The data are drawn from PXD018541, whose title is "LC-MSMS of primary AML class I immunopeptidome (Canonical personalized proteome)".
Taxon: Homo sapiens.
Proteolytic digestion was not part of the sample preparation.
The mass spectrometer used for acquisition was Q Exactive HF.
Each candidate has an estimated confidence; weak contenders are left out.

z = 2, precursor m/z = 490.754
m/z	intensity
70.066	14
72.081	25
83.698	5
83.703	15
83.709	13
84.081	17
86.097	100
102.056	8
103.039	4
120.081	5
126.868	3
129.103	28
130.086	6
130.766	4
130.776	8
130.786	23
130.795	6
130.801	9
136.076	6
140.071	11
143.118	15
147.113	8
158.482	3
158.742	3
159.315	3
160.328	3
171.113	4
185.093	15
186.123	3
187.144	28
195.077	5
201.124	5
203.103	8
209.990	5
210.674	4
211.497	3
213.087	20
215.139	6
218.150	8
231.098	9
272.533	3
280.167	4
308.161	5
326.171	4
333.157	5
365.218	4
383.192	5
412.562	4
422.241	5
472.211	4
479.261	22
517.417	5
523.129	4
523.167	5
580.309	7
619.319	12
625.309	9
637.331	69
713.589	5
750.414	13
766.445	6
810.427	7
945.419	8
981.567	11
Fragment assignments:
147.113	y1 +K
218.150	y2 +A
365.218	y3 +F
422.241	y4 +G
479.261	y5 +G
580.309	y6 +T
637.331	y7 +G
750.414	y8 +I
231.098	b2 +ET
129.103	y1-H2O
130.086	y1-NH3
201.124	y2-NH3
619.319	y7-H2O
213.087	b2-H2O
326.171	b3-H2O
383.192	b4-H2O
102.056	a1
203.103	a2
143.118	IG-CO internal
171.113	IG internal
187.144	TI-CO internal
215.139	TI internal
333.157	GGFA internal
84.081	imm. K-NH3
86.097	imm. L/I
120.081	imm. F
First choice: ETIGTGGFAK
Confidence: near certain
Modified residues: none
Theoretical neutral mass: 979.4975 Da
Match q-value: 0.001
Organism: Homo sapiens
Order not shown by the fragments: E1-T2